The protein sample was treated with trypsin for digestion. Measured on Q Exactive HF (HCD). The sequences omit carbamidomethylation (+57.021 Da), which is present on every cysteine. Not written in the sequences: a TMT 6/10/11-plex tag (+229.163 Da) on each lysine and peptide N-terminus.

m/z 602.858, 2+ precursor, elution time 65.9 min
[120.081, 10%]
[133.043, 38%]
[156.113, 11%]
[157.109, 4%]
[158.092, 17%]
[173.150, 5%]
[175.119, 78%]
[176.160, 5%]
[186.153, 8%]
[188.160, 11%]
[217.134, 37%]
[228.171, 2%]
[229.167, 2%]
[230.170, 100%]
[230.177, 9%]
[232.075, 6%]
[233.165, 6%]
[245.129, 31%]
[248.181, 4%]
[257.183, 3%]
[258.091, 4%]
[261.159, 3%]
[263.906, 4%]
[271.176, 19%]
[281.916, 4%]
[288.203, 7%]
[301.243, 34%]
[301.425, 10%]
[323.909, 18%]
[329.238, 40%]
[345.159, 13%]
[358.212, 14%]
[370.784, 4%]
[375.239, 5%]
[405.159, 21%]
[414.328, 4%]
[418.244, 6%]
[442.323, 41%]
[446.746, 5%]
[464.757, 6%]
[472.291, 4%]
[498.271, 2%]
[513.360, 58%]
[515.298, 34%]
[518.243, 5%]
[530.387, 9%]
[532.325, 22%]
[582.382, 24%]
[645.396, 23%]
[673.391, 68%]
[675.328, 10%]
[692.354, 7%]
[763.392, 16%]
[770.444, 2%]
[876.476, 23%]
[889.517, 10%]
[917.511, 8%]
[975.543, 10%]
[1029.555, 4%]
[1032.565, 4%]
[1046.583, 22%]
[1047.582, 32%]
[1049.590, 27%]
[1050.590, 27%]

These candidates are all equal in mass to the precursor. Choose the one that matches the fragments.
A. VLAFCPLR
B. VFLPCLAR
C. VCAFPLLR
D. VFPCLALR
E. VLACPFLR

E, sequence VLACPFLR. Match counts for b and y ions: 9 for A, 3 for B, 6 for C, 5 for D and 12 for E.

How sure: 99%
Ion assignments:
120.081 → F immonium
133.043 → C(cam) immonium
157.109 → y1-H2O+
158.092 → y1-NH3+
175.119 → y1+
217.134 → int. PF-CO
230.170 → intact tag
232.075 → int. AC
233.165 → int. FL-CO
245.129 → int. PF
258.091 → int. CP
261.159 → int. FL
271.176 → y2-NH3+
288.203 → y2+
301.243 → a1+
329.238 → b1+
345.159 → int. LAC
358.212 → int. PFL
405.159 → int. CPF
414.328 → a2+
418.244 → y3-NH3+
442.323 → b2+
513.360 → b3+
515.298 → y4-NH3+
518.243 → int. CPFL
532.325 → y4+
645.396 → a4+
673.391 → b4+
675.328 → y5-NH3+
692.354 → y5+
763.392 → y6+
770.444 → b5+
876.476 → y7+
889.517 → a6+
917.511 → b6+